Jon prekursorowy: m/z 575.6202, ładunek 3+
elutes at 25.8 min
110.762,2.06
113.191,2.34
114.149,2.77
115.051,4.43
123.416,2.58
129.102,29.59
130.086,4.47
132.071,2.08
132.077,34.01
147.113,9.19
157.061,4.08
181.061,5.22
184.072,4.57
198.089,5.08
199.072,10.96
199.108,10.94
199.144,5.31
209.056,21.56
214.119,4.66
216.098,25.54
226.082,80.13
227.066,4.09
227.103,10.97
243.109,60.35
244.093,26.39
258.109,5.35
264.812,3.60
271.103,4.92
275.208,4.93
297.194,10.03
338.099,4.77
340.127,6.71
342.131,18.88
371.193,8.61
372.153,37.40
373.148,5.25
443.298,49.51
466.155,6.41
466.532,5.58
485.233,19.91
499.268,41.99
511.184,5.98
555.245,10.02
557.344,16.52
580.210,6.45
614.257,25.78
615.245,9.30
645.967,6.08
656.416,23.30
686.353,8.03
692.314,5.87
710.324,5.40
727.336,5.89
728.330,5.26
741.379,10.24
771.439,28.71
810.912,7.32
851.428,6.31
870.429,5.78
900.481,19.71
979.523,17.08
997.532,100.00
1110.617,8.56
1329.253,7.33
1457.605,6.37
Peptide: N[Deamidated]QNQELPEDVNPAKK - long shot / NQ[Deamidated]NQELPEDVNPAKK - long shot / NQNQELPEDVNPAKK selected as M+1 - long shot / NQNQ[Deamidated]ELPEDVNPAKK - long shot
From protein: Advillin (AVIL, O75366)
Position in protein: 767-781
Observed mass: 1723.839 Da
Explained peaks, assuming the first: 997.532 (y9) | 226.082 (b2-H2O) | 243.109 (int(QN)) | 443.298 (y4) | 499.268 (y9++) | 372.153 (int(NQE)) | 129.102 (y1-H2O) | 771.439 (y7) | 244.093 (b2) | 216.098 (a2) | 656.416 (y6) | 485.233 (int(NQEL)) | 900.481 (y8) | 342.131 (int(PED)) | 979.523 (y9-H2O) | 557.344 (y5) | 227.103 (int(PE)) | 199.108 (int(PE-CO)) | 741.379 (y13++) | 297.194 (int(PAK)) | 555.245 (int(PEDVN)) | 615.245 (b5) | 147.113 (y1) | 371.193 (int(QEL)) | 1110.617 (y10) | 340.127 (b3-H2O) | 710.324 (b6-H2O) | 258.109 (int(QE)) | 728.330 (b6) | 275.208 (y2) | 214.119 (int(VN)) | 130.086 (y1-NH3) | 227.066 (b2-NH3)

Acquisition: The sample originates from Homo sapiens. The enzyme used for digestion was trypsin. Ions fragmented via HCD.